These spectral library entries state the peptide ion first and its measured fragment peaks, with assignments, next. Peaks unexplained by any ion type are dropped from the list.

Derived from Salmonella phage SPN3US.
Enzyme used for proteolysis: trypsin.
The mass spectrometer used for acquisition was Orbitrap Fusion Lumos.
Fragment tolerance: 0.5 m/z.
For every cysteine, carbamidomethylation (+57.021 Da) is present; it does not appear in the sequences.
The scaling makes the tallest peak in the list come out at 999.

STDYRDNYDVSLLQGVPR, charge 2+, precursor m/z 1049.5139
• 136.05  33 [immonium Y]
• 157.11  22 [y1-18]
• 175.06  125 [y1]
• 255.13  142 [y2-17]
• 272.14  154 [y2]
• 286.19  38 [b3-18]
• 304.16  45 [b3]
• 371.27  24 [y3]
• 428.27  58 [y4]
• 556.28  63 [y5]
• 557.24  23 [y5 iso1]
• 623.31  34 [b5]
• 669.38  51 [y6]
• 738.23  49 [b6]
• 782.50  31 [y7]
• 869.39  67 [y8]
• 897.88  999 [y15^2+]
• 955.54  37 [y16^2+]
• 968.52  285 [y9]
• 969.53  28 [y9 iso1]
• 987.39  25 [a8]
• 1015.42  21 [b8]
• 1040.49  143 [prec-18^2+]
• 1130.31  142 [b9]
• 1131.40  19 [b9 iso1]
• 1475.68  21 [y13]
Probability: 0.99

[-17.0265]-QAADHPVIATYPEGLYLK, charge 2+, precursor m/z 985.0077
• 110.14  501 [immonium H]
• 129.13  336 [y1-18]
• 136.14  468 [immonium Y]
• 147.09  331 [y1]
• 243.16  142 [y2-17]
• 260.16  310 [y2]
• 369.20  190 [b4]
• 423.28  252 [y3]
• 478.19  809 [a5]
• 488.21  84 [b5-18]
• 506.18  999 [b5]
• 507.18  311 [b5 iso1]
• 575.27  88 [a6 or y5-18]
• 593.32  372 [y5]
• 594.34  100 [y5 iso1]
• 603.27  197 [b6]
• 604.16  88 [b6 iso1]
• 674.24  177 [a7]
• 702.27  327 [b7]
• 801.44  93 [y7-18 or y14^2+]
• 815.37  260 [b8]
• 819.47  451 [y7]
• 886.38  249 [b9]
• 887.31  142 [b9 iso1]
• 969.41  173 [b10-18]
• 982.45  106 [y8]
• 987.41  101 [b10]
• 1132.47  107 [b11-18]
• 1150.45  142 [b11]
• 1154.51  137 [y10]
Probability: 0.99

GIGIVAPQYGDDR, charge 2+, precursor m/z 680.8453
• 136.17  63 [immonium Y]
• 143.16  612 [a2]
• 157.10  50 [y1-18]
• 171.15  225 [b2]
• 175.15  369 [y1]
• 200.13  83 [a3]
• 228.16  401 [b3]
• 290.24  271 [y2]
• 313.24  351 [a4]
• 341.22  210 [b4]
• 412.26  167 [a5]
• 425.74  208 [y7^2+]
• 462.20  77 [y4]
• 483.35  84 [a6]
• 493.38  44 [b6-18]
• 625.18  91 [y5]
• 671.94  153 [prec-18^2+]
• 753.32  65 [y6]
• 833.28  64 [y7-17]
• 850.31  999 [y7]
• 851.32  81 [y7 iso1]
• 921.31  670 [y8]
• 922.27  56 [y8 iso1]
• 1020.36  702 [y9]
• 1021.24  86 [y9 iso1]
• 1190.43  101 [y11]
Probability: 0.99